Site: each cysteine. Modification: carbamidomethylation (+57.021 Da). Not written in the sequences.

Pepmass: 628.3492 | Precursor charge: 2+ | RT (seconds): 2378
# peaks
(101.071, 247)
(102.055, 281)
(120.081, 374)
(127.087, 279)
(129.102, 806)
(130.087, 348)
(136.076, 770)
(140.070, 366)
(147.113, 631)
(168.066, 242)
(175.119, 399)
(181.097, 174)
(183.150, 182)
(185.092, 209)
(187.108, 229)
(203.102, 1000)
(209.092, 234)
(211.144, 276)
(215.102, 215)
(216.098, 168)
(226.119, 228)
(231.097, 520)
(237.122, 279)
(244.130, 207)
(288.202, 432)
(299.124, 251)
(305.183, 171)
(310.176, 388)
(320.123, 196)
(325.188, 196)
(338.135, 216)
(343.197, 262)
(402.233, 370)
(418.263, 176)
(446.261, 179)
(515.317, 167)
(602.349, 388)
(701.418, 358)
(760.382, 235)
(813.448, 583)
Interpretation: EPTNIVSLGPTK
Posterior probability: 90%
Share of listed intensity explained: 27%; Cleavages seen: 5 of 11; From protein: Methionyl-tRNA formyltransferase, mitochondrial (PTTT1_LOCUS49950, A0A8J9TYH8); Organism: Phaeodactylum tricornutum; Order not fixed by the main ion series: E1-I5, G9-T11
Fragment ions: 147.113 [y_1]; 402.233 [y_4]; 515.317 [y_5]; 602.349 [y_6]; 701.418 [y_7]; 129.102 [y_1-H2O]; 130.087 [y_1-NH3]; 209.092 [b_2-H2O]; 102.055 [a_1]

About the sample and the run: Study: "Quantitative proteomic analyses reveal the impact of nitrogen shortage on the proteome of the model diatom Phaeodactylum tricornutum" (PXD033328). Taxonomy: Phaeodactylum tricornutum. The sample: strain: Pt1 CCMP2561; material: cells; time: 7 days. The digestion used trypsin. Peptides were fragmented with HCD and the spectra were recorded on Q Exactive HF.